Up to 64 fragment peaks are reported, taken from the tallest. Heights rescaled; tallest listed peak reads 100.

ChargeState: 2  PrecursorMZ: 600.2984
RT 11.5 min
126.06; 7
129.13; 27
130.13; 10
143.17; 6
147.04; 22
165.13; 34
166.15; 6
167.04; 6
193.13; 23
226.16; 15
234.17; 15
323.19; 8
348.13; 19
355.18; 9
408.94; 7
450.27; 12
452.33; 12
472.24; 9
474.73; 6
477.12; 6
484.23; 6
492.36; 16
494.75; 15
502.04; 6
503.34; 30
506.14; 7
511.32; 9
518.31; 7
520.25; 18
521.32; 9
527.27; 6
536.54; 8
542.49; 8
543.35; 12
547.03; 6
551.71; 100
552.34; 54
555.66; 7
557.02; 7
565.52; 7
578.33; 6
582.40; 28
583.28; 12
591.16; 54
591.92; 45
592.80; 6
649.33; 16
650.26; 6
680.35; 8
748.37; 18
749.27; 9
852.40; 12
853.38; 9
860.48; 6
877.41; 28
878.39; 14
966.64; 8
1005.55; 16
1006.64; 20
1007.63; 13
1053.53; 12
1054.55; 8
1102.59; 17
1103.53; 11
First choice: PPKEVEGDNSK
Confidence: 99%
Elemental formula: C50H82N14O20
Calculated monoisotopic mass: 1198.5830 Da
Explained intensity: 52%
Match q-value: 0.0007
Source protein: 4Fe-4S ferredoxin iron-sulfur binding domain protein (Ccel_3366, B8I1M0)
Position in protein: 111-121
Observed mass: 1198.582 Da
Specificity: one end was not made by the enzyme
Identified fragments: 129.13 y1-H2O, 147.04 y1, 234.17 y2, 323.19 b3, 348.13 y3, 452.33 b4, 503.34 y9++, 520.25 y5, 521.32 y5 13C, 527.27 b10++, 551.71 y10++, 591.16 precursor-H2O++, 649.33 y6, 650.26 y6 13C, 680.35 b6, 748.37 y7, 749.27 y7 13C, 852.40 b8, 860.48 y8-NH3, 877.41 y8, 878.39 y8 13C, 966.64 b9, 1005.55 y9, 1053.53 b10, 1054.55 b10 13C, 1102.59 y10, 1103.53 y10 13C

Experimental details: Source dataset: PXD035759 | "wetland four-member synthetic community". Digestion protease: trypsin. Precursors were fragmented using HCD; instrument: LTQ Orbitrap Elite. Expect fragment mass errors of up to 0.5 m/z.